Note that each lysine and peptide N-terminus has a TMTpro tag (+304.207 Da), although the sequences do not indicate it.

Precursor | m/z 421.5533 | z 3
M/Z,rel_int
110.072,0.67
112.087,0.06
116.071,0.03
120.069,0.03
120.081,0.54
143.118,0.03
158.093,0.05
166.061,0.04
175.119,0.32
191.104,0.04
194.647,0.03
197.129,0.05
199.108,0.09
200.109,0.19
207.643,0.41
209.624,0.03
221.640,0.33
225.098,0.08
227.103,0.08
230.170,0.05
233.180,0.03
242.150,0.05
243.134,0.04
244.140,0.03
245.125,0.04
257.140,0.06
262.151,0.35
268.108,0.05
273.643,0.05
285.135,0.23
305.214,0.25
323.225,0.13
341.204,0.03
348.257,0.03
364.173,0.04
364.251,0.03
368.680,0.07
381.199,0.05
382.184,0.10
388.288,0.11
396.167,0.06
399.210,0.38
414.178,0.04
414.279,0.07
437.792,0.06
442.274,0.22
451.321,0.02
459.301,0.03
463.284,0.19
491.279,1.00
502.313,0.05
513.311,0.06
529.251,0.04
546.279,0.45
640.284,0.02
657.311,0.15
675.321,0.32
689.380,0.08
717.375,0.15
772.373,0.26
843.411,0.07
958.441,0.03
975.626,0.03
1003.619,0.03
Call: DAPEFHSR, 99%
PTMs: only the fixed ones
Molecular formula: C49[13C]7H84N14[15N]2O17
Monoisotopic mass: 1261.6376 Da
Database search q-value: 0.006
Protein's organism: Homo sapiens
Measured neutral mass: 1261.638 Da
Order not fixed by the main ion series: none
Explained peaks:
- 110.072: imm. H
- 112.087: imm. R-NH3
- 120.081: imm. F
- 158.093: y1-NH3
- 175.119: y1
- 191.104: y3-H2O^2
- 199.108: PE-CO internal
- 200.109: y3^2
- 225.098: HS internal
- 227.103: PE internal
- 244.140: y2-H2O
- 245.125: y2-NH3
- 257.140: FH-CO internal
- 262.151: y2
- 273.643: y4^2
- 285.135: FH internal
- 305.214: whole tag
- 381.199: y3-H2O
- 382.184: y3-NH3
- 396.167: EFH-H2O internal
- 399.210: y3
- 414.178: EFH internal
- 463.284: a2
- 491.279: b2
- 529.251: y4-NH3
- 546.279: y4
- 657.311: y5-H2O
- 675.321: y5
- 689.380: a4
- 717.375: b4
- 772.373: y6
- 843.411: y7

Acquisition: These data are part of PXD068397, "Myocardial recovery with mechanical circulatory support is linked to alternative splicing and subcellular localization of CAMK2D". In terms of species, the sample is from Homo sapiens. Digestion protease: trypsin. Mass spectrometer used: Q Exactive HF-X. Peaks come from MaxQuant's processed lists, in which most multiply charged fragments are given as 1+.